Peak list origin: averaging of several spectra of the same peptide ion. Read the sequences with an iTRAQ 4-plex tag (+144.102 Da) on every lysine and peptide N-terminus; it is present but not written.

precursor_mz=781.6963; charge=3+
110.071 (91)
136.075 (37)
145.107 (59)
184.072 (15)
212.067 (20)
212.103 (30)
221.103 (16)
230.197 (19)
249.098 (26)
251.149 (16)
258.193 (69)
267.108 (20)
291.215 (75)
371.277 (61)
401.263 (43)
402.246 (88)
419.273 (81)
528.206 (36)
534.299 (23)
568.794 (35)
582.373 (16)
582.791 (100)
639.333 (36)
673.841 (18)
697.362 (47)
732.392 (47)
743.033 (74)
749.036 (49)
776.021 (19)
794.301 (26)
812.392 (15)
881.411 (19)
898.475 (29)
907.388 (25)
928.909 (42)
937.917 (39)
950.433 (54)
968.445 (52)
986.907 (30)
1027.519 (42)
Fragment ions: imm H at 110.071, imm Y at 136.075, whole tag at 145.107, internal-PN at 212.103, a1+ at 230.197, internal-EH-H2O at 249.098, internal-HL at 251.149, b1+ at 258.193, internal-EH at 267.108, y1+ at 291.215, b2+ at 371.277, y2-H2O+ at 401.263, y2-NH3+ at 402.246, y2+ at 419.273, internal-PNNSD at 528.206, y3+ at 534.299, b4+ at 582.373, b9++ at 582.791, b10++ at 639.333, b11-H2O++ at 673.841, y4+ at 697.362, precursor-H3PO4+++ at 749.036, precursor-NH3+++ at 776.021, y5+ at 812.392, y6-H3PO4+ at 881.411, b7+ at 898.475, y15-H3PO4++ at 937.917, y7-H3PO4+ at 968.445, y15++ at 986.907, b8+ at 1027.519
Candidate: IIPNNSDEHLSS[Phospho]DYDQK, likely, 65%; IIPNNSDEHLS[Phospho]SDYDQK, unlikely, 30%
The peaks do not settle the modification site.

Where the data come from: The material is from Plasmodium falciparum. Peptides were fragmented with HCD.